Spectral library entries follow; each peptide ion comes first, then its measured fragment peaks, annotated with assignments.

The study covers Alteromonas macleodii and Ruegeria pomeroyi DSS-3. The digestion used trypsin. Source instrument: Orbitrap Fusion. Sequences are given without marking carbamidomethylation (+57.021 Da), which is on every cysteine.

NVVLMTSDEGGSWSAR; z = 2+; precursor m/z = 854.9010
<1588.92, 52>; <1587.88, 56>; <1496.69, 211> y14 13C; <1495.68, 169> y14; <1396.62, 456> y13; <1305.63, 59>; <1283.53, 513> y12; <1266.52, 62>;
<1154.49, 131>; <1153.47, 259>; <1152.49, 479> y11; <1146.60, 61>; <1145.60, 56>; <1051.43, 354> y10; <1047.53, 168>; <1046.53, 160>;
<965.41, 72> y9 13C; <964.41, 69> y9; <915.50, 130>; <914.52, 73>; <849.39, 241> y8; <844.46, 68>; <843.49, 61>; <744.42, 146>;
<720.34, 186> y7; <717.88, 132>; <643.37, 198>; <531.29, 165>; <519.26, 48> y4; <426.27, 247> b4; <376.22, 36>; <369.21, 35>;
<333.19, 43> y3; <333.15, 68>; <313.19, 920> b3; <311.17, 151>; <311.14, 35>; <295.18, 42> b3-H2O; <285.19, 68> a3; <284.20, 74>;
<284.13, 36>; <268.17, 48>; <245.08, 30> int(DE); <242.11, 50>; <240.13, 224>; <214.12, 999> b2; <213.16, 190> int(VL); <213.09, 31>;
<205.10, 31>; <204.13, 46>; <201.12, 56>; <201.09, 38>; <198.09, 29>; <186.12, 735> a2; <185.16, 145> int(VL-CO); <185.13, 49>;
<175.12, 229> y1; <173.09, 51>; <171.11, 27>; <169.13, 30>; <169.10, 350>; <159.09, 29> imm. W
Match probability: 99%

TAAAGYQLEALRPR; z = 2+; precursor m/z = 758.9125
<1360.73, 191>; <1301.61, 414>; <1246.67, 193>; <1244.54, 370>; <1206.65, 145>; <1202.67, 392> y10; <1185.65, 497> y10-NH3; <1024.46, 523>;
<982.58, 173> y8; <965.55, 182> y8-NH3; <923.41, 523>; <922.90, 136>; <866.38, 155>; <854.53, 138>; <749.91, 205> precursor-H2O++; <736.90, 662>;
<724.41, 203> y6-NH3; <672.87, 409> y12++; <637.35, 174> y11++; <612.40, 561> y5; <602.34, 170>; <601.84, 113> y10++; <595.36, 192> y5-NH3; <492.23, 110>;
<430.16, 117>; <411.25, 168> y3-NH3; <372.19, 108> b5; <335.17, 109>; <334.14, 98>; <327.17, 114>; <297.15, 107> b4-H2O; <292.13, 128> int(YQ);
<272.17, 818> y2; <261.12, 107>; <255.14, 148> y2-NH3; <244.13, 999> b3; <243.13, 90> int(LE); <226.12, 84> b3-H2O; <219.15, 104>; <215.14, 122> int(LE-CO);
<213.16, 91>; <200.10, 86> int(AAG); <199.11, 157>; <193.10, 90>; <187.07, 161>; <185.16, 133>; <175.12, 833> y1; <173.09, 934> b2;
<158.09, 126> y1-NH3; <157.13, 88>
Match probability: 99%

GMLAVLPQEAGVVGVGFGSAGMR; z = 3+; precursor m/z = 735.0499
<1393.69, 99> y15; <1265.65, 98> y14 13C; <1264.64, 96> y14; <1193.61, 141> y13; <1166.62, 50> b12; <1067.56, 86> b11; <1057.57, 46>; <1037.52, 347> y11;
<938.45, 735> y10; <919.50, 67>; <881.43, 175> y9; <810.40, 98> y17++ 13C; <809.90, 64> y17++; <794.45, 69>; <782.36, 999> y8; <765.34, 53>;
<758.42, 60>; <752.41, 59>; <751.41, 55>; <738.38, 75>; <725.34, 317> y7; <695.37, 77>; <681.36, 120>; <645.33, 51>;
<596.30, 53>; <585.35, 119> b6; <582.29, 195> int(PQEAGV); <578.27, 446> y6; <557.35, 56> a6; <554.29, 128>; <540.33, 53>; <539.28, 46>;
<521.25, 132> y5; <500.24, 45>; <486.27, 95>; <483.22, 100> int(PQEAG); <472.26, 251> b5; <444.27, 101> a5; <441.26, 51>; <434.22, 88> y4;
<427.25, 47>; <426.20, 150> int(PQEA); <396.26, 80>; <373.19, 336> b4; <363.18, 99> y3; <359.17, 69>; <355.16, 294> int(PQE); <346.15, 46> y3-NH3;
<345.20, 75> a4; <341.22, 56>; <302.15, 368> b3; <284.20, 73> int(LAV); <258.11, 52> int(QE); <257.13, 76>; <251.10, 46>; <228.13, 57> int(AGV);
<226.12, 281> int(PQ); <189.07, 218> b2; <185.13, 90> int(LA); <177.10, 64>; <175.12, 171> y1; <171.15, 47>; <161.07, 104> a2; <157.10, 87> int(GV)
Match probability: 99%

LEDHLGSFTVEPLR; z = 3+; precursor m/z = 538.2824
<1218.70, 75>; <1105.62, 48>; <1000.47, 72> b9; <982.46, 190> b9-H2O; <899.42, 110> b8; <881.41, 103> b8-H2O; <871.42, 59> a8; <869.38, 49>;
<829.40, 55>; <752.35, 136> b7; <740.33, 54>; <734.35, 115> b7-H2O; <714.41, 185> y6; <693.32, 67>; <692.33, 142>; <688.36, 107>;
<665.32, 90> b6; <613.37, 493> y5; <609.85, 118>; <608.30, 134> b5; <580.31, 76>; <559.32, 227>; <527.27, 89>; <514.30, 593> y4;
<496.29, 187> y4-H2O; <495.22, 123> b4; <491.73, 48> b9-H2O++; <488.28, 152>; <467.22, 81> a4; <436.22, 78>; <432.26, 73>; <427.21, 46>;
<417.25, 67>; <385.26, 999> y3; <382.13, 48> int(EDH); <368.23, 135> y3-NH3; <303.18, 61>; <293.11, 131>; <288.20, 70> y2; <271.18, 46> y2-NH3;
<265.12, 49>; <258.15, 48> int(LGS); <253.09, 89> int(DH); <243.13, 57> b2; <229.12, 82> int(VE); <218.15, 48>; <215.14, 110> a2; <211.14, 50> int(PL);
<201.12, 161> int(TV); <201.09, 97>; <199.18, 59>; <197.13, 171>; <193.13, 52> y3++; <187.07, 68>; <185.13, 48>; <183.15, 70> int(PL-CO);
<175.12, 564> y1; <173.13, 172> int(TV-CO); <173.09, 139>; <169.13, 175>; <159.08, 99>; <158.09, 58> y1-NH3; <157.13, 86>; <155.08, 60>
Match probability: 99%

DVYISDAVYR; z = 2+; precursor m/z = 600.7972
<986.49, 466> y8; <985.49, 69>; <959.49, 63>; <901.52, 65>; <888.44, 85>; <845.40, 129> b8-H2O; <837.52, 92>; <823.43, 475> y7;
<773.41, 106>; <745.39, 63>; <731.37, 39>; <730.38, 40>; <710.34, 999> y6; <687.38, 63>; <640.34, 84>; <623.31, 170> y5;
<616.34, 67>; <528.28, 95>; <508.29, 423> y4; <500.28, 130>; <493.25, 227>; <454.30, 85>; <451.26, 65>; <437.25, 35> y3;
<426.31, 92>; <378.17, 197> b3; <358.18, 36>; <341.22, 844>; <338.18, 80> y2; <333.14, 60>; <321.15, 108> y2-NH3; <313.22, 315>;
<303.18, 40>; <277.15, 76> int(YI); <274.10, 66> int(SDA); <271.18, 143>; <261.14, 114>; <250.64, 61>; <249.16, 413> int(YI-CO); <246.16, 35>;
<245.09, 38>; <244.17, 159>; <242.15, 88>; <229.12, 81>; <228.13, 301>; <217.08, 79>; <215.14, 49>; <215.10, 337> b2;
<213.09, 127>; <201.12, 212> int(IS); <200.10, 224>; <199.18, 59>; <189.09, 93>; <187.11, 812> a2; <185.09, 69>; <182.04, 70>;
<175.12, 419> y1; <173.13, 76> int(IS-CO); <173.09, 34>; <171.11, 71> int(AV); <171.08, 114>; <169.10, 38>; <158.09, 85> y1-NH3; <155.08, 39>
Match probability: 99%